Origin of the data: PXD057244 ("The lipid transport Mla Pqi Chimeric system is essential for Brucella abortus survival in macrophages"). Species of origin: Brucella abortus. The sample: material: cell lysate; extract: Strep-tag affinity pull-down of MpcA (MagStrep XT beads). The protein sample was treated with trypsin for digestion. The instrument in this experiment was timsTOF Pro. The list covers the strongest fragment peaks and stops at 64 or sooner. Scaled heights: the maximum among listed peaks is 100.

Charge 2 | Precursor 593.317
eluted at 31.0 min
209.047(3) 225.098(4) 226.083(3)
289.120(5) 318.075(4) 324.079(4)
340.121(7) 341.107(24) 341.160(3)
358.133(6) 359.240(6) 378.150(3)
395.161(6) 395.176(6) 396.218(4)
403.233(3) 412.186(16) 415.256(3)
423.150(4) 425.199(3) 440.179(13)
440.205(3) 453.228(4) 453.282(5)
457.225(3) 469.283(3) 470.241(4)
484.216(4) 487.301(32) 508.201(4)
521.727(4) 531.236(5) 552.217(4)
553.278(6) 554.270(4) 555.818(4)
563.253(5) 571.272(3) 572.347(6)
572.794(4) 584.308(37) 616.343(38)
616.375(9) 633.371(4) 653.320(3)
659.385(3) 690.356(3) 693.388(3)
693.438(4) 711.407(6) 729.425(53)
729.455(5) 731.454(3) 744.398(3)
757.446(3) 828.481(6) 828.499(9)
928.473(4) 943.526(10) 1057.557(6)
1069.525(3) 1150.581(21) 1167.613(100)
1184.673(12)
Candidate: QNDVLEQALR (99%)
Formula: C49H84N16O18 | Calculated mass: 1184.6149 Da | Share of listed intensity explained: 43% | Cleavages seen: 7 of 9 | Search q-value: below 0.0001 | Protein match: Transcriptional regulator, TetR family (BruAb1_1377, Q57CC6) | Location: 20-29 | Neutral mass: 1184.619 Da | Order not shown by the fragments: A8-R10
Annotation:
729.425 y6
616.343 y5
584.308 p-H2O^2
487.301 y4
341.107 b3-NH3
440.179 b4-NH3
943.526 y8
828.499 y7
340.121 b3-H2O
359.240 y3
711.407 y6-H2O
358.133 b3
1057.557 y9
225.098 b2-H2O
226.083 b2-NH3